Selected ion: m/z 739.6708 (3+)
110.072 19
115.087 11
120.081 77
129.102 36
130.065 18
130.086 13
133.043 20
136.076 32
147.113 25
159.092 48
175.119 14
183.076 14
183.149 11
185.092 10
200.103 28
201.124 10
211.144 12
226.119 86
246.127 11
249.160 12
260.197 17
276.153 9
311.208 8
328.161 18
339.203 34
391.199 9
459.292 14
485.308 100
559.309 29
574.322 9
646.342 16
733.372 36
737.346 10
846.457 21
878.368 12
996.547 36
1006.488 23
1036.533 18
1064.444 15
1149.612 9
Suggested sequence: KFDPETC(+57.02)WFC(+57.02)LSSPSVEK
Reliability: almost certain
Mods: carbamidomethylation on C7 and carbamidomethylation on C10; Formula: C99H145N23O31S2; Mass error: -0.6 ppm; Explained intensity: 41%; Cleavages seen: 10 of 17; Protein: CWF19-like protein 1 (LOC118266461, A0A2H1WV96); Organism: Spodoptera frugiperda; Stretches of unproven order: K1-D3, P4-C7, P14-V16
Fragment matches: {"120.081": "imm F", "129.102": "y1-H2O", "130.086": "y1-NH3", "133.043": "imm C(cam)", "147.113": "y1", "159.092": "imm W", "276.153": "y2", "391.199": "b3", "559.309": "y5", "646.342": "y6", "733.372": "y7", "846.457": "y8", "878.368": "b7", "1006.488": "y9", "1064.444": "b8"}

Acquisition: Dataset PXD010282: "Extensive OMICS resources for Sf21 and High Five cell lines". Species listed for the study: Spodoptera frugiperda and Trichoplusia ni. Conditions of this sample: strain: Sf21; material: cells; extract: tryptic peptides, high pH reversed-phase prefractionated; method: MaxQuant Andromeda peak list, HCD FTMS. Cleaved with trypsin. These are deconvoluted peaks, so an ion of higher charge, the precursor included, can appear at its 1+ m/z.